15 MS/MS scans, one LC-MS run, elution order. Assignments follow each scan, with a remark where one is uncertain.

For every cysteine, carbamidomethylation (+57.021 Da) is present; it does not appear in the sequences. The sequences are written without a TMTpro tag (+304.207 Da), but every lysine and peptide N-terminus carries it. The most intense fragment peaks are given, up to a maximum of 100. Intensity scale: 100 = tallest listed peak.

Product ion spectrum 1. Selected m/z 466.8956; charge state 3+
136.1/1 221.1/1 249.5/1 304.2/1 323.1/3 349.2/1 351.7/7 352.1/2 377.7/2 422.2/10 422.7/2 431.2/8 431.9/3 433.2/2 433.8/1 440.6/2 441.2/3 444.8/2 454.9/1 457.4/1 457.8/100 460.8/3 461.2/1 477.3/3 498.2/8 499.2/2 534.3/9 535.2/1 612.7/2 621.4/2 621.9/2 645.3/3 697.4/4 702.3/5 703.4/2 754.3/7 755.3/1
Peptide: GN[Deamidated]GYGFGHER (prob. 0.95)
Fragment matches: y3 at 441.2, y4 at 498.2, y5 at 645.3, y5(2+) at 323.1, y6 at 702.3, y6(2+) at 351.7, b2 at 477.3, b3 at 534.3, b4 at 697.4, b5 at 754.3, b9(2+) at 612.7, precursor-18(3+) at 460.8, y4 isotope at 499.2, b3 isotope at 535.2, y6 isotope at 703.4, b5 isotope at 755.3

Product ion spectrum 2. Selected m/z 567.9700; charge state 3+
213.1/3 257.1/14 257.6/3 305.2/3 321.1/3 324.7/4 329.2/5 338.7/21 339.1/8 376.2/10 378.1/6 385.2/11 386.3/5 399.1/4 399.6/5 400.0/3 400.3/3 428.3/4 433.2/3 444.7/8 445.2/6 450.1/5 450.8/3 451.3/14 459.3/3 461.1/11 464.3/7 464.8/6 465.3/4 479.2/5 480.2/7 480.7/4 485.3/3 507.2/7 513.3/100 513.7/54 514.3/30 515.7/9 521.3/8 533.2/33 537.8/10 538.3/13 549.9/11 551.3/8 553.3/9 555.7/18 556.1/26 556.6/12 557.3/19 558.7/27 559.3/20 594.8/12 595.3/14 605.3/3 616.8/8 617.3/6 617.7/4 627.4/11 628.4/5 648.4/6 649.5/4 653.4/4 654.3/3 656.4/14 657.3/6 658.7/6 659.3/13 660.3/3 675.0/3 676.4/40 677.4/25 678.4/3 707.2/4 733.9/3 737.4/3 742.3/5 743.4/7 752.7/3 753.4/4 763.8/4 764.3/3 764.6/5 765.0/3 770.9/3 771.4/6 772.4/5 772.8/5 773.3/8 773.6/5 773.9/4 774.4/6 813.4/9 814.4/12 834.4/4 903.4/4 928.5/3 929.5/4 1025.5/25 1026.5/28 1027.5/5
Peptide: AHYPDADLEPLR picked at isotope +1 (prob. 0.99)
Fragment matches: y3 at 385.2, y4 at 514.3, y5 at 627.4, y6 at 742.3, y7 at 813.4, y8 at 928.5, y8(2+) at 464.8, y9 at 1025.5, y9(2+) at 513.7, y10(2+) at 595.3, b1 at 376.2, b2(2+) at 257.1, b3 at 676.4, b3(2+) at 338.7, b7(2+) at 538.3, b11(2+) at 763.8, a2 at 485.3, b9(2+) or b3-17 at 659.3, y5 isotope at 628.4

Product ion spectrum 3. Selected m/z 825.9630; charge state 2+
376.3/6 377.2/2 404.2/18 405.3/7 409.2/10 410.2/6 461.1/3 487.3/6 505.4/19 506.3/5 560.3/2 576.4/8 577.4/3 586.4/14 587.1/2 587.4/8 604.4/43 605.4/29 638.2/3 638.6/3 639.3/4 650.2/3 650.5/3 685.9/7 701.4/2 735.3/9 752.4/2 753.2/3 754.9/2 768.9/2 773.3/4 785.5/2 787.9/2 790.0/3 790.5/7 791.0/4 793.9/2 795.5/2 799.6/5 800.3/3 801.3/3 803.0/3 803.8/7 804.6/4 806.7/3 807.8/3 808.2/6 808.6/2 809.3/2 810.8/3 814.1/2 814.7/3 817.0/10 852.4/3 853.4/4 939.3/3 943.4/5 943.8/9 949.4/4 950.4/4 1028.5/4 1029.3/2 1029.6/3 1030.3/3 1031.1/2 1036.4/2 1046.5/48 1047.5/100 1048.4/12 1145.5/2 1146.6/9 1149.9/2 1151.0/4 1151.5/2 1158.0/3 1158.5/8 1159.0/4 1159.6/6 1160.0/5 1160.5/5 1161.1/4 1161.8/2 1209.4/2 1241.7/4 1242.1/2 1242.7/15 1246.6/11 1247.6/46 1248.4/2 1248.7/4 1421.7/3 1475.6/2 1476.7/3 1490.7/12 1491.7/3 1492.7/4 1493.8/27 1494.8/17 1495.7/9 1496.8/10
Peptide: VTVPPGATVDYAR picked at isotope +1 (prob. 0.99)
Fragment matches: y3 at 409.2, y8 at 852.4, y9 at 949.4, y10 at 1046.5, y11 at 1145.5, y12 at 1246.6, b1 at 404.2, b2 at 505.4, b3 at 604.4, b4 at 701.4, b10 at 1241.7, y10-18 at 1028.5, b2-18 at 487.3, b3-18 at 586.4, a1 at 376.3, a3 at 576.4, b1 isotope at 405.3, y10-18 isotope at 1029.3

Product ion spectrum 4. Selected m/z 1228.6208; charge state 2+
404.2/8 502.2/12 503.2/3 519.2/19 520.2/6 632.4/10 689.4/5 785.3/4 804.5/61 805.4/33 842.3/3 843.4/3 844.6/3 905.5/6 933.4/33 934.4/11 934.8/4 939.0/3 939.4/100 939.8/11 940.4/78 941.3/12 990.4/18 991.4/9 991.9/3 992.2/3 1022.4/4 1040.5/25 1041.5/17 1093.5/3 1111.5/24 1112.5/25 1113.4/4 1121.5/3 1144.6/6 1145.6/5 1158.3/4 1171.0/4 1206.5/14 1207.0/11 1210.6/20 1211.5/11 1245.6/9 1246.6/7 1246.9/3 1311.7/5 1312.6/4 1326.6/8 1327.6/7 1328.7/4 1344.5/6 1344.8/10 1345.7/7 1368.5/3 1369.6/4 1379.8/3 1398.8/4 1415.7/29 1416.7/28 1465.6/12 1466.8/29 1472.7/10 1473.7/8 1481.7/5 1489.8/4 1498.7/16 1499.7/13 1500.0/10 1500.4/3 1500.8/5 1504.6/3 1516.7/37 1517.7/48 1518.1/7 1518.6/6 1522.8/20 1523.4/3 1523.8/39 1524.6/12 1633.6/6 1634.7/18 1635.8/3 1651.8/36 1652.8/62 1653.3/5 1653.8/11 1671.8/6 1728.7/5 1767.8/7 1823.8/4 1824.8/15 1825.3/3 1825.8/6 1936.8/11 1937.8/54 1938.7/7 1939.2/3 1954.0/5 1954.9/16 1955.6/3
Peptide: VDLGDEGPGTVATPGGPEPETR picked at isotope +1 (prob. 0.99)
Fragment matches: y4 at 502.2, y7 at 785.3, y8 at 842.3, y9 at 939.4, y10 at 1040.5, y11 at 1111.5, y12 at 1210.6, y13 at 1311.7, y15 at 1465.6, y16 at 1522.8, y17 at 1651.8, y19 at 1823.8, y20 at 1936.8, b1 at 404.2, b2 at 519.2, b3 at 632.4, b4 at 689.4, b5 at 804.5, b6 at 933.4, b7 at 990.4, b9 at 1144.6, b10 at 1245.6, b12 at 1415.7, b13 at 1516.7, b17 at 1824.8, b18 at 1954.0, y10-18 at 1022.4, y11-18 at 1093.5, y17-17 at 1634.7, b11-18 at 1326.6, b13-18 at 1498.7, b15-18 at 1652.8, a6 at 905.5, y4 isotope at 503.2, b2 isotope at 520.2, b5 isotope at 805.4, b6 isotope at 934.4, b7 isotope at 991.4, y10 isotope at 1041.5, b9 isotope at 1145.6, y12 isotope at 1211.5, b10 isotope at 1246.6, y13 isotope at 1312.6, b11-18 isotope at 1327.6, b12 isotope at 1416.7, b13-18 isotope at 1499.7, y17-17 isotope at 1635.8

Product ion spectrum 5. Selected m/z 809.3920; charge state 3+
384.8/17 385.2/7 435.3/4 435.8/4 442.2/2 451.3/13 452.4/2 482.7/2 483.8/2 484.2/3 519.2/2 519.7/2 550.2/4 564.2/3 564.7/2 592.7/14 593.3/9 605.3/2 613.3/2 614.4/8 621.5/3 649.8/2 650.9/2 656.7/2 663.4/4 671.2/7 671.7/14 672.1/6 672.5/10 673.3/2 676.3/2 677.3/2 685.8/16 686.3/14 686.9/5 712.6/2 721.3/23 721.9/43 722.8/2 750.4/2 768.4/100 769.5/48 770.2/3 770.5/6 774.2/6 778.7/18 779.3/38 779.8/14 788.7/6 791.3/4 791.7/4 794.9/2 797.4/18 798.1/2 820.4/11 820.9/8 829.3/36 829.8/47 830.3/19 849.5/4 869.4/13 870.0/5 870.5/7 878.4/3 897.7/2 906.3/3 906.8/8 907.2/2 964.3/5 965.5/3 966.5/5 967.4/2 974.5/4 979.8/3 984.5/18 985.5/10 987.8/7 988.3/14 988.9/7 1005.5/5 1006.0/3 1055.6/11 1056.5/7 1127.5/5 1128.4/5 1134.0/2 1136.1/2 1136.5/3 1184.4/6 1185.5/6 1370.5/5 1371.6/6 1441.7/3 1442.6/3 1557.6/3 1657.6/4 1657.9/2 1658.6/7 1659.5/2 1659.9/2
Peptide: HYEDDYGWADTPGYK picked at isotope +1 (prob. 0.99)
Fragment matches: y1 at 451.3, y2 at 614.4, y4 at 768.4, y4(2+) at 384.8, y5 at 869.4, y5(2+) at 435.3, y6 at 984.5, y7 at 1055.6, y8(2+) at 621.5, b1 at 442.2, b4 at 849.5, b5 at 964.3, b5(2+) at 482.7, b6 at 1127.5, b6(2+) at 564.2, b7 at 1184.4, b7(2+) at 592.7, b8 at 1370.5, b8(2+) at 685.8, b9 at 1441.7, b9(2+) at 721.3, b10(2+) at 779.3, b11(2+) at 829.8, b13(2+) at 906.8, b14(2+) at 988.3, y6-18 at 966.5, b11-18(2+) at 820.4, y1 isotope at 452.4, y4 isotope at 769.5, b5 isotope at 965.5, y6-18 isotope at 967.4, y6 isotope at 985.5, y7 isotope at 1056.5, b7 isotope at 1185.5, b9 isotope at 1442.6

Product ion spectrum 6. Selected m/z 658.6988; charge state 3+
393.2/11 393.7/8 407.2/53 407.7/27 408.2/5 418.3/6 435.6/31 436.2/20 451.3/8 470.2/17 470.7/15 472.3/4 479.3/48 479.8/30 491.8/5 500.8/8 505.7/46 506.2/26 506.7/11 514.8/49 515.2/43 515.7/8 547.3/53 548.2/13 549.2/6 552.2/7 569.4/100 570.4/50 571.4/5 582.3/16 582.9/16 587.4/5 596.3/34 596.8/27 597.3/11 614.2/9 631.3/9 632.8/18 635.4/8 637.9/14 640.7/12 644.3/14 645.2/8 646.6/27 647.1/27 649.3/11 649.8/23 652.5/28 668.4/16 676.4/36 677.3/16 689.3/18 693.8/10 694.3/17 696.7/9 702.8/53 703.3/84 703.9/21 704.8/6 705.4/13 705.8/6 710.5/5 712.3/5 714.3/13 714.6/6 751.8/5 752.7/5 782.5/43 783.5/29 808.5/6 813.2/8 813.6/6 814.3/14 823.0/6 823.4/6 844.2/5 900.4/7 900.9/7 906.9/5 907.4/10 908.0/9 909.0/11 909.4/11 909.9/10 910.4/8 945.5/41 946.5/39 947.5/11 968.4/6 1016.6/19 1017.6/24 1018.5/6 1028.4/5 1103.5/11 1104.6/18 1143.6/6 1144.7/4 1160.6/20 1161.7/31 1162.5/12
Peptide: LEEHGSAYNVPLALR picked at isotope +1 (prob. 0.80) or LEEHGSAYN[Deamidated]VPLALR (prob. 0.15)
Fragment matches for the first candidate: y4 at 472.3, y5 at 569.4, y6 at 668.4, y7 at 782.5, y8 at 945.5, y9 at 1016.6, y10 at 1103.5, y11 at 1160.6, y12(2+) at 649.8, b1 at 418.3, b2 at 547.3, b3 at 676.4, b4 at 813.6, b4(2+) at 407.2, b5(2+) at 435.6, b6(2+) at 479.3, b7 at 1028.4, b7(2+) at 514.8, b8(2+) at 596.3, b10(2+) at 703.3, y11-17 at 1143.6, b7-18(2+) at 505.7, precursor-18(3+) at 652.5, b2 isotope at 548.2, y5 isotope at 570.4, b3 isotope at 677.3, y11-17 isotope at 1144.7

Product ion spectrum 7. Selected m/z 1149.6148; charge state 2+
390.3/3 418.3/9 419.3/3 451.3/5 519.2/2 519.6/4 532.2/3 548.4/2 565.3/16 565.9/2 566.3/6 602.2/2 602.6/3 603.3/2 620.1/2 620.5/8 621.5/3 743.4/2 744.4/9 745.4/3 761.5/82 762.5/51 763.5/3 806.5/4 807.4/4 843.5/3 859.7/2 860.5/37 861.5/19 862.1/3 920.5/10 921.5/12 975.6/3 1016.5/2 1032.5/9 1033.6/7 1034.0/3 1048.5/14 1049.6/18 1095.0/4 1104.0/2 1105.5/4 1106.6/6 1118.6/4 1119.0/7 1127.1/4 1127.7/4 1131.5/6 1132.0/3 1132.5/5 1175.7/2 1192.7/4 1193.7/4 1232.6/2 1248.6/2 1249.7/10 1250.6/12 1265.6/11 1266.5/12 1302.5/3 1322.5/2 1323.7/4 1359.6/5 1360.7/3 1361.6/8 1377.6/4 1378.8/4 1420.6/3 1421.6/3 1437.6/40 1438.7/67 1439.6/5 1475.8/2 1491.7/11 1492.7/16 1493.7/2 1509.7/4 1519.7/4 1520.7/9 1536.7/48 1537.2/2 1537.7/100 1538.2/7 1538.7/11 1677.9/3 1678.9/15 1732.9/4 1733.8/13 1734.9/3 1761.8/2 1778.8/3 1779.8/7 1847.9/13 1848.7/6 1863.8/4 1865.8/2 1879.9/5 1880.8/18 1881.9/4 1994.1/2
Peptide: ITTWN[Deamidated]QGCGDVPVNK (prob. 0.50) or ITTWNQGCGDVPVNK picked at isotope +1 (prob. 0.20) or ITTWNQ[Deamidated]GCGDVPVNK (prob. 0.20)
Fragment matches for the first candidate: y1 at 451.3, y2 at 565.3, y4 at 761.5, y5 at 860.5, y6 at 975.6, y8 at 1192.7, y9 at 1249.7, y10 at 1377.6, y11 at 1492.7, y12 at 1678.9, y13 at 1779.8, y14 at 1880.8, b1 at 418.3, b2 at 519.2, b3 at 620.5, b4 at 806.5, b5 at 921.5, b6 at 1049.6, b7 at 1106.6, b8 at 1266.5, b9 at 1323.7, b10 at 1438.7, b11 at 1537.7, b13 at 1733.8, b14 at 1847.9, y2-17 at 548.4, y4-18 at 743.4, y4-17 at 744.4, y5-17 at 843.5, y9-17 at 1232.6, y10-18 at 1359.6, y11-17 at 1475.8, y13-18 at 1761.8, y14-17 at 1863.8, b8-18 at 1248.6, b10-18 at 1420.6, b10-17 at 1421.6, b11-18 at 1519.7, b11-17 at 1520.7, a1 at 390.3, a11 at 1509.7, b6-17 or y7 at 1032.5, b1 isotope at 419.3, b3 isotope at 621.5, y4-17 isotope at 745.4, y4 isotope at 762.5, y5 isotope at 861.5, y8 isotope at 1193.7, b10 isotope at 1439.6, y11 isotope at 1493.7, b13 isotope at 1734.9, b14 isotope at 1848.7, y14 isotope at 1881.9

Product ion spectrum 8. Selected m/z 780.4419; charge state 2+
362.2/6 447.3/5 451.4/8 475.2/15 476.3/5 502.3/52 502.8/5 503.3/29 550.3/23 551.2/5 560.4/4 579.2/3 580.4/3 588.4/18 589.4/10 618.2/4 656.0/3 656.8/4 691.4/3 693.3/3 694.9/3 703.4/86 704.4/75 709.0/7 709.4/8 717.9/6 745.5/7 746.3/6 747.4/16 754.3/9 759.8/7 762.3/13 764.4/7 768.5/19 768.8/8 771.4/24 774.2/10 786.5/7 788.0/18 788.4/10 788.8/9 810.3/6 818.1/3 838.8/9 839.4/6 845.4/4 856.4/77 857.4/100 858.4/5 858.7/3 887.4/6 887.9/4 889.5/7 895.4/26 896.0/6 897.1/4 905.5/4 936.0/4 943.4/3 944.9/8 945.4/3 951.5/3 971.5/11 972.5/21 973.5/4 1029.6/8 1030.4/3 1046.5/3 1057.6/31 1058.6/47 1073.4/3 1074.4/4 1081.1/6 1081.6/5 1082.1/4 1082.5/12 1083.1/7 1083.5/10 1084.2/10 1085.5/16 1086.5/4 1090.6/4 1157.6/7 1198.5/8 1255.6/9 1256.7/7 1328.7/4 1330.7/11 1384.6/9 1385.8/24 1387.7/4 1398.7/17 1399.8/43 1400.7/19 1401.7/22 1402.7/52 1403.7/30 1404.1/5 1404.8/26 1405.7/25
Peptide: GLIDAPADVVER picked at isotope +1 (prob. 0.99)
Fragment matches: y4 at 502.3, y8 at 856.4, y9 at 971.5, b1 at 362.2, b2 at 475.2, b3 at 588.4, b4 at 703.4, b8 at 1057.6, b10 at 1255.6, b11 at 1384.6, y7-17 at 768.5, y8-17 at 839.4, a2 at 447.3, a3 at 560.4, a8 at 1029.6, b2 isotope at 476.3, b10 isotope at 1256.7

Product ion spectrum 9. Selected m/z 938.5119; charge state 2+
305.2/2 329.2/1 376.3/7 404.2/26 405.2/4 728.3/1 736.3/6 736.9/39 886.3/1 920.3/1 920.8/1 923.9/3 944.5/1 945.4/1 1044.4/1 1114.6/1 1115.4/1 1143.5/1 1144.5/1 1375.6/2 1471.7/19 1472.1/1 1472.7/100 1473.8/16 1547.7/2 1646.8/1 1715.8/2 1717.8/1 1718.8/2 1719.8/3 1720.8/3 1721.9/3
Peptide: VPPYAVVQCVEGPR picked at isotope +1 (prob. 0.50) or VPPYAVVQ[Deamidated]CVEGPR (prob. 0.05)
Fragment matches for the first candidate: y3 at 329.2, y13 at 1471.7, y13(2+) at 736.3, b1 at 404.2, a1 at 376.3, b1 isotope at 405.2

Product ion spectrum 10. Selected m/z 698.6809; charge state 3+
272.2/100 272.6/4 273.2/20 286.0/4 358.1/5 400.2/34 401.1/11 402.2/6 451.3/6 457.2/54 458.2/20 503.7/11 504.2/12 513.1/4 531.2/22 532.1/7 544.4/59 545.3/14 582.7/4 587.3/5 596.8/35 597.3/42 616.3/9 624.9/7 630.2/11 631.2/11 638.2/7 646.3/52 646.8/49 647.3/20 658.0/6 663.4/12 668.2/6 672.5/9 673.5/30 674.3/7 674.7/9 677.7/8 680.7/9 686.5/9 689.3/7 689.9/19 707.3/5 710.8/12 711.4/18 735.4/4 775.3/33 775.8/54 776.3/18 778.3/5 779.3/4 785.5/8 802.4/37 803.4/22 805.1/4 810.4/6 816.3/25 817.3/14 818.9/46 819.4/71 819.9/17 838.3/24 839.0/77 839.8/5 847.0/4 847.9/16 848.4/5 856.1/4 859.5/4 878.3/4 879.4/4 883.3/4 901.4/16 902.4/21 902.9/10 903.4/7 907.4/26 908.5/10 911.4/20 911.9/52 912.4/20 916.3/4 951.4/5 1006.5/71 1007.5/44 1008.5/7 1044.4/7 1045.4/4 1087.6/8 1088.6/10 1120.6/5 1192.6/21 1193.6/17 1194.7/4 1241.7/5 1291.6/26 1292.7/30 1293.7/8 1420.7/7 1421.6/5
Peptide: WTDAEVWVEESGQPR picked at isotope +1 (prob. 0.99)
Fragment matches: y2 at 272.2, y3 at 400.2, y4 at 457.2, y5(2+) at 272.6, y6 at 673.5, y7 at 802.4, y8 at 901.4, y8(2+) at 451.3, y9 at 1087.6, b3 at 707.3, b4 at 778.3, b5 at 907.4, b6 at 1006.5, b6(2+) at 503.7, b7 at 1192.6, b7(2+) at 596.8, b8 at 1291.6, b8(2+) at 646.3, b9 at 1420.7, b9(2+) at 710.8, b10(2+) at 775.8, b11(2+) at 818.9, b12(2+) at 847.9, b13(2+) at 911.9, b3-18 at 689.3, b13-18(2+) at 902.4, a5 at 879.4, y9(2+) or y5 at 544.4, y3 isotope at 401.1, y4 isotope at 458.2, y7 isotope at 803.4, b5 isotope at 908.5, b6 isotope at 1007.5, b7 isotope at 1193.6, b9 isotope at 1421.6

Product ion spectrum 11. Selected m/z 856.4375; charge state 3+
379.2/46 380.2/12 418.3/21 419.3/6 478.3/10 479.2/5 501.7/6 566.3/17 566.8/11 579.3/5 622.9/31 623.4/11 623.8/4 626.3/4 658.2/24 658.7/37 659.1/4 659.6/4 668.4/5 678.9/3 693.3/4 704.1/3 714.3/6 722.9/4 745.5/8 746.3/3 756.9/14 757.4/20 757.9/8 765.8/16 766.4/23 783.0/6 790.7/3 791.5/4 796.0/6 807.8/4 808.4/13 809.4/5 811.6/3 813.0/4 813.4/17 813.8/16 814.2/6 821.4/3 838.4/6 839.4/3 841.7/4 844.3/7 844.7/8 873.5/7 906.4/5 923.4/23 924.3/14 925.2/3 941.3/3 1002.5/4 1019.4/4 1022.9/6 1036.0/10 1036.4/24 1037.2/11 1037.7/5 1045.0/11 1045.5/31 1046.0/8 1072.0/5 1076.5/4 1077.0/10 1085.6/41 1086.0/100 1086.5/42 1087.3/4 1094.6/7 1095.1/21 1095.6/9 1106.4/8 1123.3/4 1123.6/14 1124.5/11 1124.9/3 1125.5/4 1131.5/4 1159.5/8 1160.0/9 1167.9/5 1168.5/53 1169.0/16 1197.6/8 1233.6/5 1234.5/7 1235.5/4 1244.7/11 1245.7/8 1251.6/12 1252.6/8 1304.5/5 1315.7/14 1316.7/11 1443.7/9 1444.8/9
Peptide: LPTEQEELAQSLDDNTVFGR picked at isotope +1 (prob. 0.99)
Fragment matches: y3 at 379.2, y4 at 478.3, y5 at 579.3, y6 at 693.3, y7 at 808.4, y8 at 923.4, y9 at 1036.4, y10 at 1123.6, y11 at 1251.6, y11(2+) at 626.3, y14(2+) at 783.0, b1 at 418.3, b4 at 745.5, b5 at 873.5, b6 at 1002.5, b7 at 1131.5, b7(2+) at 566.3, b8 at 1244.7, b8(2+) at 622.9, b9 at 1315.7, b10 at 1443.7, b11(2+) at 766.4, b16(2+) at 1045.5, b17(2+) at 1094.6, b18(2+) at 1168.5, y11-18 at 1233.6, y11-17 at 1234.5, b11-18(2+) at 756.9, b12-18(2+) at 813.4, b16-18(2+) at 1036.0, b17-18(2+) at 1086.0, y3 isotope at 380.2, b1 isotope at 419.3, y7 isotope at 809.4, y8 isotope at 924.3, y10 isotope at 1124.5, y11-17 isotope at 1235.5, b8 isotope at 1245.7, y11 isotope at 1252.6, b9 isotope at 1316.7, b10 isotope at 1444.8

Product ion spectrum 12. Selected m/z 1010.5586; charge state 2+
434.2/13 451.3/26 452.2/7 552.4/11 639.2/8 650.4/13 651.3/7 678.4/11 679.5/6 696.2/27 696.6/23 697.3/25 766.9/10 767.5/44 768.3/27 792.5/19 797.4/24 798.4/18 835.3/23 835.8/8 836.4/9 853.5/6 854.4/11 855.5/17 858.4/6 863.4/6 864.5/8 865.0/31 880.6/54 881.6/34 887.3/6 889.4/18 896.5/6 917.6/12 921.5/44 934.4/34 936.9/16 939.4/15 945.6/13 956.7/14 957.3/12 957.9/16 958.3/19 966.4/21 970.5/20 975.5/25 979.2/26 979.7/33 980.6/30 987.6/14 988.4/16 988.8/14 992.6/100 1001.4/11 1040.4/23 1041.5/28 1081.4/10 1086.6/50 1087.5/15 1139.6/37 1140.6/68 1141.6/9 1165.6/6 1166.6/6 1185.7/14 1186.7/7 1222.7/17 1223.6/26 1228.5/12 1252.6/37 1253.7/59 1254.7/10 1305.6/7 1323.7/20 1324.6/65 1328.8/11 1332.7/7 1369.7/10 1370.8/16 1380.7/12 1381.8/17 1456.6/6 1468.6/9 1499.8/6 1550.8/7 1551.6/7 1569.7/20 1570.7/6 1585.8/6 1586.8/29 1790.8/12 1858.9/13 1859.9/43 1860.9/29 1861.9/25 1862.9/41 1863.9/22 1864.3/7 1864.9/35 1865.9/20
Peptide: ESEFGWVLAGSTK picked at isotope +1 (prob. 0.99)
Fragment matches: y1 at 451.3, y2 at 552.4, y5 at 767.5, y6 at 880.6, y7 at 979.7, y8 at 1165.6, y9 at 1222.7, y10 at 1369.7, y12 at 1585.8, b1 at 434.2, b3 at 650.4, b4 at 797.4, b5 at 854.4, b6 at 1040.4, b7 at 1139.6, b8 at 1252.6, b9 at 1323.7, b10 at 1380.7, y4-18 at 678.4, y6-17 at 863.4, b9-18 at 1305.6, b12-18 at 1550.8, y1 isotope at 452.2, b3 isotope at 651.3, y4-18 isotope at 679.5, y5 isotope at 768.3, y6 isotope at 881.6, b12-18 isotope at 1551.6

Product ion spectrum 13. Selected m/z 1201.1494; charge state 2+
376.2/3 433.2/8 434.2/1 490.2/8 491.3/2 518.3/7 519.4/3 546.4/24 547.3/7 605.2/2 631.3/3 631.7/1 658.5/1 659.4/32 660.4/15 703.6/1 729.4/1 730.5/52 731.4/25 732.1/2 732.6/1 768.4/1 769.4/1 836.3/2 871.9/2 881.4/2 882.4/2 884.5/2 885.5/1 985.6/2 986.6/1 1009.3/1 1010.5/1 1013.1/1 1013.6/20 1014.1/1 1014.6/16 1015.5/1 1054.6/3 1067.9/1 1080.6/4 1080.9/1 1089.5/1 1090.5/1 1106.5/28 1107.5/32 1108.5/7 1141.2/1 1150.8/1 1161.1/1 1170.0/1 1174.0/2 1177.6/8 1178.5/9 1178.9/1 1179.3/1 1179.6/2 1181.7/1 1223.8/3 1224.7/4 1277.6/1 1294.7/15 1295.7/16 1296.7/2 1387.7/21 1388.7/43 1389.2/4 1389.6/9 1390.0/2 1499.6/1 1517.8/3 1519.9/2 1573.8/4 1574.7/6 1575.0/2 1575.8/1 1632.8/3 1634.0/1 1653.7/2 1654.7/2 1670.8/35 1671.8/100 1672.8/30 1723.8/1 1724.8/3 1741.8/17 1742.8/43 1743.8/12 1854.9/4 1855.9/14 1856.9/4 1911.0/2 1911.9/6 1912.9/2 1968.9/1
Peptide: AGLIAPGEPLAPGALYDWER picked at isotope +1 (prob. 0.99)
Fragment matches: y3 at 490.2, y4 at 605.2, y5 at 768.4, y6 at 881.4, y9 at 1106.5, y10 at 1177.6, y12 at 1387.7, y14 at 1573.8, y15 at 1670.8, y16 at 1741.8, y17 at 1854.9, b1 at 376.2, b2 at 433.2, b3 at 546.4, b4 at 659.4, b5 at 730.5, b7 at 884.5, b8 at 1013.6, b10 at 1223.8, b11 at 1294.7, b17 at 1911.0, y16-17 at 1724.8, a3 at 518.3, a4 at 631.3, a8 at 985.6, b2 isotope at 434.2, y3 isotope at 491.3, b3 isotope at 547.3, b4 isotope at 660.4, b5 isotope at 731.4, b7 isotope at 885.5

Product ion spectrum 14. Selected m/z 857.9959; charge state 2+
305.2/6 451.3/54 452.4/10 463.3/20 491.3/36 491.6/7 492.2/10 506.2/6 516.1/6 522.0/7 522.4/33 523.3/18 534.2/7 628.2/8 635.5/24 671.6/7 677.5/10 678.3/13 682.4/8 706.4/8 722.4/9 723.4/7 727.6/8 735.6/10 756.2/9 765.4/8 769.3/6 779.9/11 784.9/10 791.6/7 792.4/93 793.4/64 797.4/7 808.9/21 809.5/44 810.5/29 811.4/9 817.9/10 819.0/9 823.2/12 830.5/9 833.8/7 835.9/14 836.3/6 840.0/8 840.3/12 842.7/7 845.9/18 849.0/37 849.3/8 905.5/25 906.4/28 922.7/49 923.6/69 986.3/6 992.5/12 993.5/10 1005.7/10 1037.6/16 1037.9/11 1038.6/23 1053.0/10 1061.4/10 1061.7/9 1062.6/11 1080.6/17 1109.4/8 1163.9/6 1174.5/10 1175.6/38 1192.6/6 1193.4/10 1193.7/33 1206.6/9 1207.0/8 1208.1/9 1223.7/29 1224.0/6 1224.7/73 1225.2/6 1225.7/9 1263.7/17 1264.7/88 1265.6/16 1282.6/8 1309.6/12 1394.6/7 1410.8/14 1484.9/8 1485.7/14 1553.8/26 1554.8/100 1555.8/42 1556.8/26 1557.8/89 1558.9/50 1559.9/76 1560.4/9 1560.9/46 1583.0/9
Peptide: WWDLSSIAK picked at isotope +1 (prob. 0.99)
Fragment matches: y1 at 451.3, y2 at 522.4, y3 at 635.5, y4 at 722.4, y5 at 809.5, y6 at 922.7, y7 at 1037.6, y8 at 1223.7, b1 at 491.3, b3 at 792.4, b5 at 992.5, b7 at 1192.6, b8 at 1263.7, y5-18 at 791.6, b7-18 at 1174.5, a1 at 463.3, b4 or y6-17 at 905.5, precursor-18(2+) at 849.0, y1 isotope at 452.4, y5 isotope at 810.5

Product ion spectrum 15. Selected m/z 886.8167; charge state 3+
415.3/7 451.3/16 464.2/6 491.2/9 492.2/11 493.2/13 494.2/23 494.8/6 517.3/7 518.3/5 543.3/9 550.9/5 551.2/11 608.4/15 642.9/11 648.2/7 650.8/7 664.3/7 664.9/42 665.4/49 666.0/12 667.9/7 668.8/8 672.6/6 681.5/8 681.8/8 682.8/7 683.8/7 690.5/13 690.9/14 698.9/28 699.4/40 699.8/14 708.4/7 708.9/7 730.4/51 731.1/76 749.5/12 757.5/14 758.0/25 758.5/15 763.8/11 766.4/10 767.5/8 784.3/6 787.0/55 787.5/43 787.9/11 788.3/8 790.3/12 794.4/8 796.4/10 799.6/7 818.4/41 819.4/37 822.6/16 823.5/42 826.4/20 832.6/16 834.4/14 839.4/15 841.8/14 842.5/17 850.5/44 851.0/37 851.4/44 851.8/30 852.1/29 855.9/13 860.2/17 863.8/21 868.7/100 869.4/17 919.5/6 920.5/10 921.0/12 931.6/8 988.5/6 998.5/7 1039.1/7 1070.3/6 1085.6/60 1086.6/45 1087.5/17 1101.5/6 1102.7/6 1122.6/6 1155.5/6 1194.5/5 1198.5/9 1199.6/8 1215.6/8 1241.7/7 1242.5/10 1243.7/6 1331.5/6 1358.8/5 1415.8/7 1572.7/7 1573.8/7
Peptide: NGADLVLLDLMLPGLPGTEVCR picked at isotope +1 (prob. 0.90)
Fragment matches: y5 at 664.3, y7 at 818.4, y8 at 931.6, y10 at 1085.6, y10(2+) at 543.3, y12(2+) at 665.4, y18(2+) at 998.5, b9 at 1215.6, b11(2+) at 730.4, b12 at 1572.7, b12(2+) at 787.0, b15(2+) at 921.0, b21(2+) at 1242.5, b5-18 at 757.5, b13-18(2+) at 826.4, b18-18(2+) at 1039.1, y11 or b9-17 at 1198.5, y10 isotope at 1086.6, b12 isotope at 1573.8

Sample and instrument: This one is from Streptomyces formicae. Recorded for this sample: material: whole-cell biomass; medium: SFM agar; time: 5 days growth. Digestion enzyme: trypsin. Run on Orbitrap Eclipse, fragmented with CID. Expect fragment mass errors of up to 0.5 m/z.